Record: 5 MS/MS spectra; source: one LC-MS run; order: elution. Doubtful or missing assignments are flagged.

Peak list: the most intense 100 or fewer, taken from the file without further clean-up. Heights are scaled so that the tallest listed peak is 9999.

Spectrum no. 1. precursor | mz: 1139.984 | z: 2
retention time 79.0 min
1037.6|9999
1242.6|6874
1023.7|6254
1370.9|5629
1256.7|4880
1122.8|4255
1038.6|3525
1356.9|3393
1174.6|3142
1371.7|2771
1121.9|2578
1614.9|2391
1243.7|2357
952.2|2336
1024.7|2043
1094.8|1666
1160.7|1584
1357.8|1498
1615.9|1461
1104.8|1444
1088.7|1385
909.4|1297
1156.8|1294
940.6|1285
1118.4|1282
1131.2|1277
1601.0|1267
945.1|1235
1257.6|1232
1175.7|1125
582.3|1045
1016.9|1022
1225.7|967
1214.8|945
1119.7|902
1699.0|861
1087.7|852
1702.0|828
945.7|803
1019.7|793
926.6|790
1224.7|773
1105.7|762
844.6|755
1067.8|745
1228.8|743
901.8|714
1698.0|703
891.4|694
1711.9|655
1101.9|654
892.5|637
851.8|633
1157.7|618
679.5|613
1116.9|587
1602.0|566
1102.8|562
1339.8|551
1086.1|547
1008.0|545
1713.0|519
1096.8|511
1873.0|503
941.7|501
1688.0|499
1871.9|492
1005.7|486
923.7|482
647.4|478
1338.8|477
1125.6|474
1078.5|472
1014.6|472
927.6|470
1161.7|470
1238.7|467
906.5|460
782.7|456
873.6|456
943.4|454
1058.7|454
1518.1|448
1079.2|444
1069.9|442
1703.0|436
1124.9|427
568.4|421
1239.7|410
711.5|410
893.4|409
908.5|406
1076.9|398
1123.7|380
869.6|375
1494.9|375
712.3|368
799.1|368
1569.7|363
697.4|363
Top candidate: SC[Carbamidomethyl]ESNSPFPVHPGTAEC[Carbamidomethyl]C[Propionamide]TK
Probability: 75%
Alternative assignments: nothing close
Observed mass: 2277.953 Da
Peak identities: y(9) = 1037.6, b(11) = 1242.6, y(12) = 1370.9, y(11)-NH3 = 1256.7, y(9) iso1 = 1038.6, y(10) = 1174.6, y(12) iso1 = 1371.7, y(14) = 1614.9, b(11) iso1 = 1243.7, y(17)++ = 952.2, y(14) iso1 = 1615.9, b(8) = 909.4, y(8) = 940.6, parent-H2O++ = 1131.2, y(11)-NH3 iso1 = 1257.6, y(10) iso1 = 1175.7, y(4) = 582.3, b(11)-NH3 = 1225.7, b(16) iso1 = 1699.0, y(19)-H2O++ or b(10)-H2O = 1087.7, y(15) = 1702.0, b(11)-H2O = 1224.7, b(16) = 1698.0, b(8)-H2O = 891.4, b(12) = 1339.8, y(8) iso1 = 941.7, b(6)-H2O = 647.4, y(15) iso1 = 1703.0, y(5) = 711.5

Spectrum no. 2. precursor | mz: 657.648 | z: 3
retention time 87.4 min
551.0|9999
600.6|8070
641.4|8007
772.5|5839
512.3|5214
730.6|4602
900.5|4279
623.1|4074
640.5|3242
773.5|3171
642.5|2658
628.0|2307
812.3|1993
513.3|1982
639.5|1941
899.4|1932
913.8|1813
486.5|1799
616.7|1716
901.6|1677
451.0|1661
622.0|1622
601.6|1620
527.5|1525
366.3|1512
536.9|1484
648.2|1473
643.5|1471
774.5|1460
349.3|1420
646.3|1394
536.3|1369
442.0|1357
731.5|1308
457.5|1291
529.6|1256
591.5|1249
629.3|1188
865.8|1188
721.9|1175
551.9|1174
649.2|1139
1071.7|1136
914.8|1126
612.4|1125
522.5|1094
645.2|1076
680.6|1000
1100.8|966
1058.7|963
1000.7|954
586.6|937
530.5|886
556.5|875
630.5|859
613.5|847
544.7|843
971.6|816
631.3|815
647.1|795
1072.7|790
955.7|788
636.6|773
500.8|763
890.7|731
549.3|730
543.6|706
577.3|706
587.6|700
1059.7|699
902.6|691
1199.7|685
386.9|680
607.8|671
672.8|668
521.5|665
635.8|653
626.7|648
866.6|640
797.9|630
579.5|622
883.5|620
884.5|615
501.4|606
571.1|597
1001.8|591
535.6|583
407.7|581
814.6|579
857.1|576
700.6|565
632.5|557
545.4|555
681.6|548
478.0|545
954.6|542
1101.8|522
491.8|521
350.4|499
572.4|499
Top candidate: IQKLESDVSAQMEYC[Propionamide]R
Probability: 90%
Alternative assignments: nothing close
Protein's organism: Homo sapiens
Observed mass: 1969.922 Da
Residues the ladder does not order: I1-Q2, K3-E5, S6-D7
Peak identities: b(11)++ = 600.6, y(4) = 641.4, y(5) = 772.5, y(3) = 512.3, b(13)++ = 730.6, y(6) = 900.5, y(5) iso1 = 773.5, y(4) iso1 = 642.5, b(14)++ = 812.3, y(3) iso1 = 513.3, b(15)++ = 899.4, b(8) = 913.8, y(7)++ = 486.5, y(6) iso1 = 901.6, y(6)++ = 451.0, y(2) = 349.3, b(10)++ = 536.3, b(8)++ = 457.5, y(14)++ = 865.8, b(10) = 1071.7, b(8) iso1 = 914.8, b(5) = 612.4, y(11)++ = 680.6, y(8) = 1058.7, b(9) = 1000.7, y(7) = 971.6, b(10) iso1 = 1072.7, y(8) iso1 = 1059.7, b(11) = 1199.7, y(9)++ = 579.5, b(9) iso1 = 1001.8, b(7) = 814.6

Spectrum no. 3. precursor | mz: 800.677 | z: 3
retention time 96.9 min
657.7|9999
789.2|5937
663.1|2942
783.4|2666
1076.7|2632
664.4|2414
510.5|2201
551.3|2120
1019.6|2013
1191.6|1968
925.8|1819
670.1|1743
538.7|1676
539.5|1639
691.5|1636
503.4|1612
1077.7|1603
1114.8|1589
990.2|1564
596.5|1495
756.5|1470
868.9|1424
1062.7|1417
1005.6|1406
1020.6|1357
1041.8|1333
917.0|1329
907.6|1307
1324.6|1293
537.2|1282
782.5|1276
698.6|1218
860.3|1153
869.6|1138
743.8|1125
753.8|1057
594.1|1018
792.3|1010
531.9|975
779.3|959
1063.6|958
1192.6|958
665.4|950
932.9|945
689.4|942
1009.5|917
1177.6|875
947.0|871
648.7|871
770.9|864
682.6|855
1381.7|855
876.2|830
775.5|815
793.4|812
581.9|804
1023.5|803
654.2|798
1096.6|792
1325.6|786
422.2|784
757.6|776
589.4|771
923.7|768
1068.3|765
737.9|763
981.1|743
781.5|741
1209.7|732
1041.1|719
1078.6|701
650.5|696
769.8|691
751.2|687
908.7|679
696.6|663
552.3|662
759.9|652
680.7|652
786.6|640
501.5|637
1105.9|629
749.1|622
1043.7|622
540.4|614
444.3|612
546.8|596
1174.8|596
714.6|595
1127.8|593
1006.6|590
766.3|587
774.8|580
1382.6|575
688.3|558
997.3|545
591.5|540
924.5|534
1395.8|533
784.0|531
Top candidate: ATFGC[Propionamide]HDGYSLDGPEEIEC[Carbamidomethyl]TK
Probability: 70%
Alternative assignments: nothing close
Observed mass: 2399.009 Da
Peak identities: b(5) = 551.3, y(16)++ = 925.8, b(12)++ = 670.1, y(8)++ or b(9)-H2O++ = 503.4, y(19)++ = 1114.8, y(9) = 1062.7, y(8) = 1005.6, y(4) = 537.2, b(13)++ = 698.6, b(8) = 860.3, y(9)++ = 531.9, y(6) = 779.3, y(9) iso1 = 1063.6, b(17)++ = 932.9, y(12)++ or b(13)-H2O++ = 689.4, y(10) = 1177.6, y(13)++ = 770.9, b(16)++ = 876.2, b(9) = 1023.5, y(10)++ = 589.4, y(18)++ = 1041.1, y(5) = 650.5, b(5) iso1 = 552.3, b(20)++ = 1127.8, y(8) iso1 = 1006.6, b(6) = 688.3, b(18)++ = 997.3, b(13) = 1395.8

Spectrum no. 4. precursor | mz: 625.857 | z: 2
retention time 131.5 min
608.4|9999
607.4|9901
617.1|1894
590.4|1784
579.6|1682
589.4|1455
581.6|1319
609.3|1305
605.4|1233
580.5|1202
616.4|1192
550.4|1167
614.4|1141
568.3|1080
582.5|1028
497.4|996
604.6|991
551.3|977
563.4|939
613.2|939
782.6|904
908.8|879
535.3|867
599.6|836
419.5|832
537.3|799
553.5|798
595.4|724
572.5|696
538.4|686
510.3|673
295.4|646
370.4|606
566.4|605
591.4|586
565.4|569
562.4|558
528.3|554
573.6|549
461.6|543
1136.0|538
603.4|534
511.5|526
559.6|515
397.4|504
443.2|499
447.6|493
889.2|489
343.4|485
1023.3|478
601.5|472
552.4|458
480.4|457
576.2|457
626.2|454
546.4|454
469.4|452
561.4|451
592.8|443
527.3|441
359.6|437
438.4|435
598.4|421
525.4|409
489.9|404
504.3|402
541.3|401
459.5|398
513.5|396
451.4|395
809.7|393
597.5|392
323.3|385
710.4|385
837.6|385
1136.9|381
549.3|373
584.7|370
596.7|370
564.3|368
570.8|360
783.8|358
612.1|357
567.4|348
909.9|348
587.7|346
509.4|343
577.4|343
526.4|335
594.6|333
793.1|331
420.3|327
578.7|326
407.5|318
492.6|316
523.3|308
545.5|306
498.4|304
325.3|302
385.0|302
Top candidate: GQPSVLQVVNLP
Probability: 30%
Alternative assignments: nothing close
Observed mass: 1249.699 Da
Peak identities: parent-H2O++ = 617.1, y(7) = 782.6, b(9) = 908.8, b(4) = 370.4, b(6)-NH3 = 565.4, y(3) = 343.4, b(5) = 469.4, y(5) = 541.3, b(5)-H2O = 451.4, b(7) = 710.4, b(9) iso1 = 909.9, y(3)-H2O = 325.3

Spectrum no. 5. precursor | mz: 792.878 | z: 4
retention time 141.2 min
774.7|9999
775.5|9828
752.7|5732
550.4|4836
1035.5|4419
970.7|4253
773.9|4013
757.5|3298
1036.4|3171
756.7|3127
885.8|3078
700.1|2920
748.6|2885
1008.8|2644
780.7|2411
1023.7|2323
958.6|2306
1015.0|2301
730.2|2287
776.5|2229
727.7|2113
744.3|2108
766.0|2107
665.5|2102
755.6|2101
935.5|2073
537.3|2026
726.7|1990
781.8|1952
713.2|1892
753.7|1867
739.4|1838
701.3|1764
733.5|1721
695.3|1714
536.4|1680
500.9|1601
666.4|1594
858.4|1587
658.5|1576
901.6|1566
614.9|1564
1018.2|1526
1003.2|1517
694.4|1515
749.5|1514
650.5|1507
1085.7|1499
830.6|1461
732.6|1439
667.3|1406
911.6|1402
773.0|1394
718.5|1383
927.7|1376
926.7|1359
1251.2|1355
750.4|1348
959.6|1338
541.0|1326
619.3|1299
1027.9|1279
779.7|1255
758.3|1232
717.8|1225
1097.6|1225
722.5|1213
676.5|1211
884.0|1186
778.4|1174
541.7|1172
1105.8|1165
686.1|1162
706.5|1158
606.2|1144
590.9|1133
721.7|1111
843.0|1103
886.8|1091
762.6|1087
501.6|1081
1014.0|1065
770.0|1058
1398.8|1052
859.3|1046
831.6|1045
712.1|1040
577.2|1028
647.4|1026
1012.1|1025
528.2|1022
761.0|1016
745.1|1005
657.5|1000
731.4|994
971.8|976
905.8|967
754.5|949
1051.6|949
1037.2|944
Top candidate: NSVDELNNNVEAVSQTSSSSFQYMYLLK with an M+1 precursor
Probability: 45%
Alternative assignments: NSVDELNNNVEAVSQTSSSSFQ[Deamidated]YMYLLK, 25%; NSVDELNNNVEAVSQ[Deamidated]TSSSSFQYMYLLK, 15%
Protein's organism: Homo sapiens
Observed mass: 3167.483 Da (M+1 peak)
Peak identities for the leading candidate: b(10)++ = 550.4, y(17)++ = 970.7, y(15)++ = 885.8, y(7) = 958.6, y(4) = 536.4, b(17)++ = 901.6, y(6) = 830.6, b(23)++ = 1251.2, y(7) iso1 = 959.6

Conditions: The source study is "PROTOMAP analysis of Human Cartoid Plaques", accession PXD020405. Organism of origin: Homo sapiens. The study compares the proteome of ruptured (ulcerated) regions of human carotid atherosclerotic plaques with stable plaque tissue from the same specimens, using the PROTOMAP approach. 100 µg protein extract separated on 10% SDS-PAGE; each lane cut into 22 bands, in-gel trypsin digestion; label-free LC-MS/MS on LTQ or LTQ Orbitrap Velos. Sample conditions: material: carotid atherosclerotic plaque tissue; clinical group: carotid atherosclerosis; method: SDS-PAGE in-gel tryptic digest, label-free LC-MS/MS; fraction: gel band 10. Proteins were proteolysed with trypsin. Fragmentation mode: CID. MS2 resolution: low (0.5 m/z tolerance).